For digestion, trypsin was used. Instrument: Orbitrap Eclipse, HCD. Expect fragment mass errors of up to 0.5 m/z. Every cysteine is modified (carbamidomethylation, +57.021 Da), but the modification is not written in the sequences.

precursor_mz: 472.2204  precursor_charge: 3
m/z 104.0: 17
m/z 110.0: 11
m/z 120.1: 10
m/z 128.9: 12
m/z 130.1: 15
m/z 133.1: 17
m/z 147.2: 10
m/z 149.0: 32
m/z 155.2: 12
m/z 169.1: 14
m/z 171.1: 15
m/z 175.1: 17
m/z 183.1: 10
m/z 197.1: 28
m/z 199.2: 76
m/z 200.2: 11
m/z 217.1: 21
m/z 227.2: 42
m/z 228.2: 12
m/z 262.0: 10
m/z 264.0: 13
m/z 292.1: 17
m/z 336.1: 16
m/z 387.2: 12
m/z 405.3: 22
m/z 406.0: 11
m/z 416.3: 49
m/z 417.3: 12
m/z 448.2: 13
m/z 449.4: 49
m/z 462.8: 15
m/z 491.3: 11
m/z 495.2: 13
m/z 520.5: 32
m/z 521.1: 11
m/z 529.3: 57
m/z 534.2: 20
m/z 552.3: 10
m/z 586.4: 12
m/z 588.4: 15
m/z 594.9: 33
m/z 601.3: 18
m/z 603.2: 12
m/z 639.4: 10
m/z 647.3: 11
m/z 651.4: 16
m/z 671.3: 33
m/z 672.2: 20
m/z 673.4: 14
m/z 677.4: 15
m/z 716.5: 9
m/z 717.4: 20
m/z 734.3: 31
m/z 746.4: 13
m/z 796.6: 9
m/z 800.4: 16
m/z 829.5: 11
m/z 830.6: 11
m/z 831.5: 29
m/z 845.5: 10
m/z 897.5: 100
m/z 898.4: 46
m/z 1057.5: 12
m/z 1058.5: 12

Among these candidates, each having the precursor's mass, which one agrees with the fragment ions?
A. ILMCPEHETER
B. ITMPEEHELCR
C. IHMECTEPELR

A, namely ILMCPEHETER. In terms of matched b and y ions, the counts are 13 for A, 3 for B and 5 for C.

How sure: very strong
Marked peaks:
- y1, 175.1
- y3, 405.3
- y4, 534.2
- y5, 671.3
- y5^2, 336.1
- y6, 800.4
- y7, 897.5
- y7^2, 449.4
- y8, 1057.5
- y8^2, 529.3
- y9^2, 594.9
- y10^2, 651.4
- b2, 227.2
- y3-H2O, 387.2
- a2, 199.2
- imm. M, 104.0
- imm. H, 110.0
- y7 iso1, 898.4